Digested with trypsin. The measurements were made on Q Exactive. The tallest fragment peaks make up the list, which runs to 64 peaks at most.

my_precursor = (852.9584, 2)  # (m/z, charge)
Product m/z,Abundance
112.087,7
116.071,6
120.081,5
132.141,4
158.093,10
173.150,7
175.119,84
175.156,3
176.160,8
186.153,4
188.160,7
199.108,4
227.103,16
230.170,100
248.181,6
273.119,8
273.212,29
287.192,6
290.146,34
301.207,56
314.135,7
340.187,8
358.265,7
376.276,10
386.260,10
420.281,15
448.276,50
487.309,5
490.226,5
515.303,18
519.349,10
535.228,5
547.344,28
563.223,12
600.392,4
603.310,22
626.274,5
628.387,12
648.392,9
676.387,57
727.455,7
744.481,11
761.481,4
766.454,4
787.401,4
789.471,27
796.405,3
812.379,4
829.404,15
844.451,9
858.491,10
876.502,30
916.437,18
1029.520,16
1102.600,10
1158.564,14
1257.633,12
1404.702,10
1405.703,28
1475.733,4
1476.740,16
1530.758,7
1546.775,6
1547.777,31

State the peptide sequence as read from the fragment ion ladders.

The precursor ion (m/z 852.9584, charge 2+) has a neutral mass of 1703.902 Da.

y ladder as read from the C-terminus, with water plus a proton (19.018) as the base:
y1 175.119: +156.101 = R
y2 290.146: +115.027 = D
y4 490.226: +200.080 = a gap consistent with A + E
y5 603.310: +113.084 = L/I
y7 829.404: +226.094 = a gap consistent with E + P
y8 916.437: +87.033 = S
y9 1029.520: +113.083 = L/I
y10 1158.564: +129.044 = E
y11 1257.633: +99.069 = V
y12 1404.702: +147.069 = F
Remaining mass between the last y ion and MH+: 300.21 = A with the terminal +229.16

b-ion series, N-terminus onward, starting at 1.007 (a proton):
b1 301.207: +300.200 = A with the terminal +229.16
b2 448.276: +147.069 = F
b3 547.344: +99.068 = V
b4 676.387: +129.043 = E
b5 789.471: +113.084 = L/I
b6 876.502: +87.031 = S
b8 1102.600: +226.098 = a gap consistent with E + P

Partial sequence: [TMT6plex]-AFVELS[gap 226.098]L[gap 200.080]DR. L is written for L/I.

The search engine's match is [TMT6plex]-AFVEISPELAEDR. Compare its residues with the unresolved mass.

The gap of 226.098 is PE, calculated 226.095.
The gap of 200.080 is AE, calculated 200.080.
The peptide's calculated mass is 1703.893 Da.

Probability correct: 99%
Matched peaks:
175.119	y1+
290.146	y2+
490.226	y4+
603.310	y5+
829.404	y7+
916.437	y8+
1029.520	y9+
1158.564	y10+
1257.633	y11+
1404.702	y12+
301.207	b1+
448.276	b2+
547.344	b3+
676.387	b4+
789.471	b5+
876.502	b6+
1102.600	b8+
158.093	y1-NH3+
273.119	y2-NH3+
812.379	y7-NH3+
858.491	b6-H2O+
273.212	a1+
420.281	a2+
519.349	a3+
648.392	a4+
761.481	a5+
199.108	internal-PE-CO
227.103	internal-PE
314.135	internal-SPE
340.187	internal-PEL
112.087	immonium R-NH3
120.081	immonium F
230.170	cleaved tag